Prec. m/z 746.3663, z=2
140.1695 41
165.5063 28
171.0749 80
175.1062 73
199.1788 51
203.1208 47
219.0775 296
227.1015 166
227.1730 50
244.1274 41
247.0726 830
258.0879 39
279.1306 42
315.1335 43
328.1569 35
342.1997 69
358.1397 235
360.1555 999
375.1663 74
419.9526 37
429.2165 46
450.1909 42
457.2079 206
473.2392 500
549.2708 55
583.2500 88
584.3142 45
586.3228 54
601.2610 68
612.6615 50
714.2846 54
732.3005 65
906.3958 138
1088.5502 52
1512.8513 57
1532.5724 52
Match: DMIILPEMVGSMVG (confidence 0.90)
Chemical formula: C64H110N14O20S3 | Theoretical neutral mass: 1490.7183 Da | Mass error: -0.2 ppm | Share of listed intensity explained: 79% | Bonds covered: 6 of 13 | Protein match: Small ribosomal subunit protein uS19 (RPS15, P62841) | Species: Homo sapiens | Observed mass: 1490.718 Da | Termini: one end was not made by the enzyme | Stretches of unproven order: D1-M2, P6-M8, V9-M12, V13-G14
Fragment ions:
- y2, 175.1062
- internal II-CO, 199.1788
- a2, 219.0775
- internal PE, 227.1015
- internal II, 227.1730
- internal VGS, 244.1274
- b2, 247.0726
- internal PEM, 358.1397
- b3, 360.1555
- y4-H2O, 375.1663
- internal PEMV, 457.2079
- b4, 473.2392
- y6, 549.2708
- b5, 586.3228
- internal PEMVGS, 601.2610
- y9, 906.3958

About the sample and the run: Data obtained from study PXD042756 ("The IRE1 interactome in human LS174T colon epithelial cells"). Sample source (organism): Homo sapiens. Digestion was done with trypsin. The instrument used was Q Exactive. Charge deconvolution was applied to those fragments whose charge was readable.